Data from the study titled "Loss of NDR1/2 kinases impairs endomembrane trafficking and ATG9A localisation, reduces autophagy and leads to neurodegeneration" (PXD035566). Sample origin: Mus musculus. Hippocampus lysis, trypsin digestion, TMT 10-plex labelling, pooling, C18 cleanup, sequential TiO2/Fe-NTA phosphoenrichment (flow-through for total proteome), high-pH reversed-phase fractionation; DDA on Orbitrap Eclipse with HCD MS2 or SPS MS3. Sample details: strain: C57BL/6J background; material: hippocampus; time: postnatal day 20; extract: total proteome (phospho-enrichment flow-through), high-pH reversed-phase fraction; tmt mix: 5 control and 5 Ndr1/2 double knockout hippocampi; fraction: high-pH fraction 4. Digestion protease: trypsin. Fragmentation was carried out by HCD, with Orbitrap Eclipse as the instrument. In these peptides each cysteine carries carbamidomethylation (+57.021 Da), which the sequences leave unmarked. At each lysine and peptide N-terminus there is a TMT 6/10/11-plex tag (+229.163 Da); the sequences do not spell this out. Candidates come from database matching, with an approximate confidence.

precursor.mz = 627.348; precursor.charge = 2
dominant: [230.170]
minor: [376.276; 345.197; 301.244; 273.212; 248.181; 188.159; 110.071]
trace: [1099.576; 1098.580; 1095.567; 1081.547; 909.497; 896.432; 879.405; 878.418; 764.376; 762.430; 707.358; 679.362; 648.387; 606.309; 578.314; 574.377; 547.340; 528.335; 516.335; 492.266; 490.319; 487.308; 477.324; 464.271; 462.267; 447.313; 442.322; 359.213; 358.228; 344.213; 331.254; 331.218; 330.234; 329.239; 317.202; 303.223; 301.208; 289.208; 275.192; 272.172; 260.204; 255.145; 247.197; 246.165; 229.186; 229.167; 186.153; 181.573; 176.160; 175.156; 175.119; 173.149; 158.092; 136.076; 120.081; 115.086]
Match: DFNTGNK
Probability: 99%
Modified residues: only the fixed ones
From protein: Sentrin-specific protease 7 (Senp7, Q8BUH8)
Position in protein: 258-264
Taxon: Mus musculus
Interpreted peaks: F immonium at 120.081; intact tag at 230.170; a1 at 317.202; b1 at 345.197; y1 at 376.276; a2 at 464.271; y2 at 490.319; b2 at 492.266; y3 at 547.340; a3 at 578.314; b3 at 606.309; y4 at 648.387; a4 at 679.362; b4 at 707.358; y5 at 762.430; b5 at 764.376; b6 at 878.418; y6 at 909.497